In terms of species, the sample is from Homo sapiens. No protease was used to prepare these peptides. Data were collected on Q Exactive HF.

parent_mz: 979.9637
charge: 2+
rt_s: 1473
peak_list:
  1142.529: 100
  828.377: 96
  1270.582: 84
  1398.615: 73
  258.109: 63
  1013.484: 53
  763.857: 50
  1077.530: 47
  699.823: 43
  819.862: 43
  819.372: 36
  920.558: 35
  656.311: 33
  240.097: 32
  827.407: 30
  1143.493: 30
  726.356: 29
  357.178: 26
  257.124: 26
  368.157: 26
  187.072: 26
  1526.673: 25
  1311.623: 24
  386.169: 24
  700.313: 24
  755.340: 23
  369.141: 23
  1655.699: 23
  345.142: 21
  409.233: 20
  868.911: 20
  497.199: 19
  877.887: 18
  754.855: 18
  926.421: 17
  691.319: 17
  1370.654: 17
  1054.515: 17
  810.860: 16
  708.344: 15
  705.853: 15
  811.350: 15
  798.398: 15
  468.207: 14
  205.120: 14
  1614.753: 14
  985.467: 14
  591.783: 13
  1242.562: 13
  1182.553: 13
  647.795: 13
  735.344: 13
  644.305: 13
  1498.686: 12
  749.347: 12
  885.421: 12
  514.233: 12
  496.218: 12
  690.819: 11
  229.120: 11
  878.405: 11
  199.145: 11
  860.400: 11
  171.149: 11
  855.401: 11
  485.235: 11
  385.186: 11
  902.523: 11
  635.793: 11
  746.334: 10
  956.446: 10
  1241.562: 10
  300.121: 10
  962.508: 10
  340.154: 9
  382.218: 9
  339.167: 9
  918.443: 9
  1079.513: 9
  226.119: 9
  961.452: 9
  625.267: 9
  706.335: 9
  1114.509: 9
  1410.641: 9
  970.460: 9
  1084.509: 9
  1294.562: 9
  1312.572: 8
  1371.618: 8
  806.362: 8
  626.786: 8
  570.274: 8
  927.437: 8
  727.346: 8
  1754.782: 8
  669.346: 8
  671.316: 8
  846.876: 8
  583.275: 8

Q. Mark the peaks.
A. y_2 (205.12); b_2 (187.07); b_3 (258.11); b_4 (345.14); b_7 (726.36); b_8 (827.41); b_9 (1013.48); b_10 (1142.53); b_11 (1270.58); b_11^2+ (635.79); b_12^2+ (699.82); b_13 (1526.67); b_13^2+ (763.86); b_14^2+ (828.38); b_15 (1754.78); b_16^2+ (927.44); y_9-H2O (1114.51); y_15-NH3^2+ (878.41); b_3-H2O (240.10); b_7-H2O (708.34); b_11-H2O^2+ (626.79); b_12-H2O^2+ (690.82); b_12-NH3^2+ (691.32); b_13-H2O^2+ (754.86); b_13-NH3^2+ (755.34); b_14-H2O^2+ (819.37); b_14-NH3^2+ (819.86); b_15-H2O^2+ (868.91); b_16-H2O^2+ (918.44); int(VV-CO) (171.15); int(VV) (199.15); int(PQ) (226.12); int(EV) (229.12); int(QQ) (257.12); int(QEV-H2O) (339.17); int(QEV) (357.18); int(EQQ-H2O) (368.16); int(PQR) (382.22); int(QQQ) (385.19); int(EQQ) (386.17); int(QQEV) (485.24); int(PQRTW) (669.35)

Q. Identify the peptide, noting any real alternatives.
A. GEASPQRTWEQQQEVVS
P(correct): 99%

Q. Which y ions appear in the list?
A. y2.